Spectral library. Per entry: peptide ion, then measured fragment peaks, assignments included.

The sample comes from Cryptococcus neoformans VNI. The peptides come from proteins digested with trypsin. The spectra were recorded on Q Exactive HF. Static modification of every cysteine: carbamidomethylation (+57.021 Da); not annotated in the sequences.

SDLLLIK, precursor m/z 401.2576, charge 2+
56.050	2	?
60.045	50	a_1
70.029	1	?
70.066	5	?
72.081	6	?
74.061	4	?
84.045	3	?
84.081	9	imm. K-NH3
86.097	100	imm. L/I
87.056	3	?
88.040	1	imm. D
104.053	1	?
110.072	2	?
115.050	11	?
120.081	4	?
129.066	3	?
129.102	15	y_1-H2O
130.050	1	?
130.086	17	y_1-NH3
131.081	13	?
132.081	2	?
136.076	1	?
143.118	2	?
147.113	48	y_1
157.061	57	?
159.092	1	?
167.055	3	?
173.128	2	?
175.071	59	a_2
175.119	12	?
185.056	2	b_2-H2O
185.165	2	?
187.086	2	?
199.180	13	int(LL-CO)
201.123	5	int(DL-CO)
203.066	67	b_2
213.160	2	?
221.084	1	?
225.043	2	?
227.175	24	int(LL)
229.118	3	int(DL)
239.095	7	?
242.186	4	y_2-H2O
260.139	8	?
260.196	35	y_2
270.145	4	?
284.160	1	?
288.134	3	?
288.153	3	a_3
288.203	1	?
295.103	11	?
295.238	2	?
298.139	4	b_3-H2O
299.061	2	?
300.227	2	y_5^2+
313.113	2	?
316.150	23	b_3
340.259	21	int(LLL)
342.202	6	int(DLL)
369.123	1	?
373.280	35	y_3
383.228	9	?
392.252	1	prec-H2O^2+
411.223	5	b_4-H2O
425.348	2	?
429.234	9	b_4
453.344	3	int(LLLI)
455.285	6	int(DLLL)
486.364	46	y_4
514.323	2	a_5
516.313	16	?
524.307	2	b_5-H2O
542.317	4	b_5
599.448	66	y_5
702.393	2	?
712.928	1	?
714.475	14	y_6
Probability correct: 95%

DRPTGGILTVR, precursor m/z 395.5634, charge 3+
60.045	1	?
69.071	3	?
70.066	6	imm. P
72.081	7	imm. V
74.061	2	imm. T
84.045	1	?
84.081	2	?
86.097	100	imm. L/I
88.040	2	a_1
110.072	1	?
120.081	17	?
129.102	3	?
136.076	2	?
143.118	3	?
147.113	3	?
157.134	2	?
159.092	1	?
166.087	1	?
171.149	1	?
173.129	2	int(TV-CO)
175.087	3	?
175.119	8	y_1
183.150	1	?
185.165	2	?
187.144	6	int(LT-CO)
199.181	1	?
201.124	3	int(TV)
213.110	8	?
215.139	3	int(LT)
244.166	1	?
244.663	3	y_4^2+
255.109	1	b_2-NH3
257.161	1	y_2-NH3
272.136	2	b_2
274.188	7	y_2
292.643	1	b_6^2+
306.160	2	?
331.209	1	?
334.156	2	?
335.188	2	?
341.219	4	int(GGIL)
375.235	31	y_3
385.220	1	?
401.288	1	?
455.263	3	?
470.309	4	y_4-H2O
488.319	28	y_4
514.373	2	?
527.257	2	b_5
556.285	1	a_6
575.339	3	?
584.279	25	b_6
605.271	1	?
641.340	2	?
669.368	4	a_7
676.388	2	?
697.363	9	b_7
Probability correct: 99%

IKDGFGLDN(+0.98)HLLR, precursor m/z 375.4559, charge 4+
56.050	1	?
69.071	6	?
70.029	1	?
70.066	3	?
72.081	5	?
74.061	1	?
75.056	2	?
84.045	1	?
84.081	19	imm. K-NH3
86.097	100	imm. L/I
87.056	1	?
88.040	2	imm. D
104.053	1	?
110.072	7	imm. H
120.081	28	imm. F
129.102	14	?
132.102	1	?
136.076	2	?
141.102	1	?
143.118	20	int(GL-CO)
145.061	1	int(DG-CO)
147.113	2	?
171.113	4	int(GL)
172.072	2	?
173.056	3	int(DG)
175.119	8	y_1
177.102	2	int(GF-CO)
190.082	2	?
199.180	1	?
201.123	1	int(LD-CO)
205.098	1	int(GF)
219.150	5	?
226.119	1	?
229.119	1	int(LD)
231.150	1	?
233.165	5	?
235.108	1	?
244.108	2	?
247.144	5	?
253.093	2	int(N(+0.98)H)
259.145	1	?
261.160	2	y_4-NH3^2+
262.163	7	?
263.103	2	?
267.158	9	?
269.677	6	y_4^2+
288.203	8	y_2
295.668	2	?
301.151	1	b_6-NH3^2+
320.125	1	int(DGF)
326.699	1	?
327.188	5	y_5^2+
327.208	2	?
329.145	3	?
359.067	1	?
368.121	1	int(DN(+0.98)H)
377.146	2	int(DGFG)
384.211	2	?
384.703	18	y_6^2+
391.234	3	?
401.287	11	y_3
402.215	2	?
403.198	2	?
420.224	9	?
431.193	1	?
441.247	2	y_7^2+
448.221	2	int(KDGF)
456.905	2	?
460.752	1	y_8-H2O^2+
462.578	1	y_12^3+
469.263	2	?
469.758	4	y_8^2+
490.302	2	?
505.242	2	?
538.346	5	y_4
605.330	1	?
618.326	2	b_6
653.375	2	y_5
713.159	1	?
768.400	4	y_6
Probability correct: 99%

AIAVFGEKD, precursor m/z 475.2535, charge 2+
70.066	3	?
72.081	5	imm. V
84.081	2	imm. K-NH3
86.097	31	imm. L/I
88.040	1	imm. D
120.081	2	imm. F
129.102	14	?
134.045	2	y_1
136.076	3	?
143.118	10	int(AV-CO)
147.113	1	?
157.134	100	a_2
171.113	6	int(AV)
185.129	53	b_2
199.181	1	?
240.135	2	?
256.166	26	b_3
262.140	10	y_2
304.058	2	?
315.167	2	int(GEK)
318.182	1	int(AVF)
327.239	5	a_4
334.140	3	int(FGE)
355.234	4	b_4
375.204	1	int(AVFG)
389.217	1	?
391.183	2	y_3
448.204	9	y_4
462.235	2	int(FGEK)
504.245	2	?
595.272	24	y_5
632.341	2	?
694.342	6	y_6
765.378	16	y_7
Probability correct: 99%

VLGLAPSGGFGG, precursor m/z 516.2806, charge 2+
60.045	2	imm. S
70.066	27	imm. P
72.081	68	imm. V
76.040	20	y_1
84.045	3	?
84.081	4	?
86.097	100	imm. L/I
88.040	3	?
101.071	2	?
102.055	4	?
104.053	4	?
110.071	4	?
118.086	2	?
120.081	89	imm. F
129.102	15	?
130.086	3	?
133.061	71	y_2
136.075	8	?
141.102	4	?
143.118	4	int(LG-CO)
147.112	6	?
157.097	3	int(PS-CO)
157.133	3	int(LA-CO)
171.112	4	int(LG)
172.071	3	?
173.055	6	?
173.128	7	?
175.118	6	?
177.102	5	int(GF-CO)
181.096	2	?
183.112	4	?
183.149	3	?
185.092	3	int(PS)
185.128	2	int(LA)
185.165	33	a_2
197.127	3	?
199.180	4	?
201.123	14	?
204.134	4	?
205.097	9	int(GF)
211.143	3	?
213.159	18	b_2
215.085	10	?
215.102	3	?
229.118	12	?
233.164	2	?
239.095	2	?
239.175	3	?
242.149	6	int(GLA)
257.160	6	?
259.128	3	?
262.118	2	y_3-H2O
270.181	16	b_3
280.128	10	y_3
284.196	7	int(LGL)
285.154	3	?
286.139	2	?
286.158	3	?
288.082	8	?
292.129	3	?
299.134	6	int(PSGG)
304.057	7	?
304.161	2	?
313.223	4	?
316.161	3	?
319.140	3	y_4-H2O
321.155	2	?
327.238	3	?
338.243	2	?
339.201	2	int(GLAP)
341.217	17	?
345.219	3	?
355.233	14	int(LGLA)
355.270	9	a_4
383.264	6	b_4
385.098	3	?
394.171	4	y_5
398.204	3	?
401.166	4	?
403.108	20	?
409.280	5	?
418.208	8	?
426.307	11	a_5
434.159	2	?
434.217	5	?
446.203	9	int(PSGGF)
454.302	10	b_5
485.216	2	?
488.198	2	?
490.282	2	?
498.183	2	?
503.224	3	int(PSGGFG)
560.245	3	y_7-H2O
569.268	3	?
578.256	36	y_7
649.291	4	y_8
662.327	5	?
713.156	4	?
718.448	5	?
752.424	7	b_9
Probability correct: 99%